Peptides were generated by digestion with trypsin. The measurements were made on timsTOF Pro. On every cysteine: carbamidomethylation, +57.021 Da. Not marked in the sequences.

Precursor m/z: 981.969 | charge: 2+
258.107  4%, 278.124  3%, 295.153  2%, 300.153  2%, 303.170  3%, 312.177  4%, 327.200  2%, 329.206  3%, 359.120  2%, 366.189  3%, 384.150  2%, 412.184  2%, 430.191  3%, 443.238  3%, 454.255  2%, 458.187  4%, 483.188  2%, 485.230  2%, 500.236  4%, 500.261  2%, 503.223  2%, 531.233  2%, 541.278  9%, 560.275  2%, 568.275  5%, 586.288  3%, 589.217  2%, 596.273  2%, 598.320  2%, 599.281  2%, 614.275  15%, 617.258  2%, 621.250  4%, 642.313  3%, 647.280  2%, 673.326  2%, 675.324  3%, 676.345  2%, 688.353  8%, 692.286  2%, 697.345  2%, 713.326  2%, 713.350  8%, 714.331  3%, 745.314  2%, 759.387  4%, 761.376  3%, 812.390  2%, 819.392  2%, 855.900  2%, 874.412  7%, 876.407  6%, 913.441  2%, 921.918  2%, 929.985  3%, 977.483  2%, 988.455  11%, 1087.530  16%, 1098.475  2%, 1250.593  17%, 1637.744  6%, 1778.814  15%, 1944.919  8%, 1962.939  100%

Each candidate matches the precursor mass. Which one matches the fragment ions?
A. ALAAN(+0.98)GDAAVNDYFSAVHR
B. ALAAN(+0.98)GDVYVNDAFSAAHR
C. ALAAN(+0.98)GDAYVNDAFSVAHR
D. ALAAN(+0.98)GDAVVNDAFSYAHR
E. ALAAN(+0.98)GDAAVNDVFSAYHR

The answer is B, ALAAN(+0.98)GDVYVNDAFSAAHR. Matched b and y ions: 5 for A, 15 for B, 5 for C, 5 for D and 5 for E.

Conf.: 95%
Labelled peaks: 258.107 = internal-AAN(+0.98) | 295.153 = y2-NH3 | 312.177 = y2 | 327.200 = b4 | 359.120 = internal-AN(+0.98)GD | 366.189 = y3-NH3 | 454.255 = y4 | 541.278 = y5 | 596.273 = b7-H2O | 614.275 = b7 | 675.324 = y12++ | 688.353 = y6 | 713.350 = b8 | 759.387 = y7 | 874.412 = y8 | 876.407 = b9 | 988.455 = y9 | 1087.530 = y10 | 1250.593 = y11 | 1778.814 = y17